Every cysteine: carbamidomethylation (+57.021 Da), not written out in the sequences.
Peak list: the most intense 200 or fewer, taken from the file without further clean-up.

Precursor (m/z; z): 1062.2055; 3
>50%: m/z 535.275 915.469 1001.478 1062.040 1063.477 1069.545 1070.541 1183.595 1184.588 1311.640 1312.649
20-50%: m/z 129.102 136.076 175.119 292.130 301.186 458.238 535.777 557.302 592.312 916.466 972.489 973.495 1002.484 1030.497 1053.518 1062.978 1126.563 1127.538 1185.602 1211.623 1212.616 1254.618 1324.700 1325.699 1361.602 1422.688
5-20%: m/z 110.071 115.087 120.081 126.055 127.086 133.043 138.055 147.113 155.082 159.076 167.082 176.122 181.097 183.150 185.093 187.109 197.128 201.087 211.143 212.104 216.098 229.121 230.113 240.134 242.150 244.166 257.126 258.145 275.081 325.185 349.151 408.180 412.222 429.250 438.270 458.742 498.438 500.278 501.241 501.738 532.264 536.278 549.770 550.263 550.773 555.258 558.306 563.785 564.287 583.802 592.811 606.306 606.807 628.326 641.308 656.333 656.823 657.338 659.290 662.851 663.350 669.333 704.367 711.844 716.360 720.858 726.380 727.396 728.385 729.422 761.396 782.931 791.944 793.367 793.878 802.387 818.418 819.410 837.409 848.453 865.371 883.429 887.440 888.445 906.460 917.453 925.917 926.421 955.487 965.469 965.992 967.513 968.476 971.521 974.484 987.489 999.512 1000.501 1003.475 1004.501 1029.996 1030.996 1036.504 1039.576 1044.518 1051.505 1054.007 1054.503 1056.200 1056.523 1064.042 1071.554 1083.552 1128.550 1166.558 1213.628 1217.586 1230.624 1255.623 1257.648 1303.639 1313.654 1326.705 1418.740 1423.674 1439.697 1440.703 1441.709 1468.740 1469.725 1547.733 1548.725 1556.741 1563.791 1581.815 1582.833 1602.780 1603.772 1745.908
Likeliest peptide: KELEQVCNPIISGLYQGAGGPGPGGFGAQGPK selected as M+1 - fairly high, 90%
Theoretical neutral mass: 3182.5819 Da
Backbone bonds with an ion: 27 of 31
Protein: Heat shock 70 kDa protein 1A (HSPA1A, P0DMV8)
Residues: 597-628
Species: Homo sapiens
Measured neutral mass: 3183.595 Da (M+1 peak)
Order taken from the database: K1-E2, L3-E4, S12-G13, G27-A28
Marked peaks: 1069.545: y12; 1183.595: y14; 1184.588: y14 M+1; 1070.541: y12 M+1; 1311.640: y16; 915.469: y10; 535.275: y12++; 1312.649: y16 M+1; 1001.478: b8; 136.076: immonium Y; 1126.563: y13; 535.777: y12++ M+1; 301.186: y3; 1002.484: b8 M+1; 1324.700: b11; 916.466: y10 M+1; 972.489: y11; 129.102: y1-H2O; 557.302: y6; 1212.616: b10 M+1; 1211.623: b10; 1325.699: b11 M+1; 1422.688: y17-NH3; 973.495: y11 M+1; 1254.618: y15; 292.130: int. YQ; 458.238: y10++; 761.396: y8; 727.396: b6; 183.150: int. PI-CO; 1440.703: y17 M+1; 563.785: y13++; 458.742: y10++ M+1; 1603.772: y18 M+1; 120.081: immonium F; 887.440: b7; 1313.654: y16 M+2; 1602.780: y18; 1071.554: y12 M+2; 155.082: int. GP; 258.145: b2; 244.166: y2; 818.418: y9; 558.306: y6 M+1; 1255.623: y15 M+1; 275.081: int. CN; 501.241: b8++; 147.113: y1; 704.367: y7; 1468.740: b13; 1581.815: b14; 1441.709: y17 M+2; 1439.697: y17; 412.222: y4-NH3; 127.086: int. GP-CO; 628.326: b5; 1056.200: precursor-NH3+++; 662.851: b11++; 1083.552: y24-NH3++; 606.306: b10++; 536.278: y12++ M+2; 212.104: int. NP; 1326.705: b11 M+2; 1213.628: b10 M+2; 1563.791: b14-H2O; 564.287: y13++ M+1; 606.807: b10++ M+1; 663.350: b11++ M+1; 549.770: b9++; 1166.558: y14-NH3; 500.278: b4; 211.143: int. PI; 888.445: b7 M+1; 240.134: b2-H2O; 656.333: y16++; 793.367: y18-NH3++; 325.185: int. NPI; 711.844: y17-NH3++; 429.250: y4; 501.738: b8++ M+1; 349.151: int. YQG; 133.043: immonium C(cam); 257.126: int. QGA; 438.270: int. NPII

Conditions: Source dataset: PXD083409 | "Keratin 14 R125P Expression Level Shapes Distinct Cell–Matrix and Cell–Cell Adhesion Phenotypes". Organism(s): Homo sapiens. Recorded for this sample: material: integrin adhesion complexes from keratinocytes; time: 72 h culture; extract: DTBP-crosslinked integrin adhesion complex isolation, in-gel trypsin digestion. Proteolytic enzyme: trypsin. Data acquired on Q Exactive HF.